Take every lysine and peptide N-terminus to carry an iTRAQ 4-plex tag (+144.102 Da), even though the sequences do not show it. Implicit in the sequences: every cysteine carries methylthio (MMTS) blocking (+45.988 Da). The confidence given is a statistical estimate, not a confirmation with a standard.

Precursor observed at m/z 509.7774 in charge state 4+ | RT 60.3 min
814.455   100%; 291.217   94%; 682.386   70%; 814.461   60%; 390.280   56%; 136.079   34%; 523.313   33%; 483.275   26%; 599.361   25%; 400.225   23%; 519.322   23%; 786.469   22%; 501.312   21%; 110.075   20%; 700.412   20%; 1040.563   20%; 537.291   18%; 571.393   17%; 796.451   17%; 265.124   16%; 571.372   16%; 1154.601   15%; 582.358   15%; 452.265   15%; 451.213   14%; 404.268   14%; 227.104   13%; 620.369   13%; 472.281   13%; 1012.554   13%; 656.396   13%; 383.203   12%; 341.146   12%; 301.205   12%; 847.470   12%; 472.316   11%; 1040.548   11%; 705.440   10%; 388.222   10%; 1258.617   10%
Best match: RQAVTNPENTVYEVK [very high, 99%]
Modified residues: only the fixed ones | Formula: C83[13C]6H146N24[15N]2O28 | Calculated monoisotopic mass: 2035.0942 Da | Matched intensity: 56% | From protein: Chaperone protein DnaK (dnaK, B5ENA3) | Location: 56-70 | Organism: Acidithiobacillus ferrooxidans | Observed mass: 2035.080 Da | Residues whose order the peaks leave open: Q2-V4, P7-E8, T10-V11
Peak assignments: y1 at 291.217, b1 at 301.205, internal NPE at 341.146, y2 at 390.280, a3 at 472.316, b3-17 at 483.275, y3-18 at 501.312, y3 at 519.322, a4 at 571.372, b4-17 at 582.358, b4 at 599.361, y4 at 682.386, b5 at 700.412, a6 at 786.469, b6-18 at 796.451, b6 at 814.461, a8 at 1012.554, b8 at 1040.563, b9 at 1154.601

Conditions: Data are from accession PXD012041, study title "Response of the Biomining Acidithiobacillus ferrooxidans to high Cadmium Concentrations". The material is from Acidithiobacillus ferrooxidans ATCC 53993. The protein sample was treated with trypsin for digestion. Source instrument: TripleTOF 5600.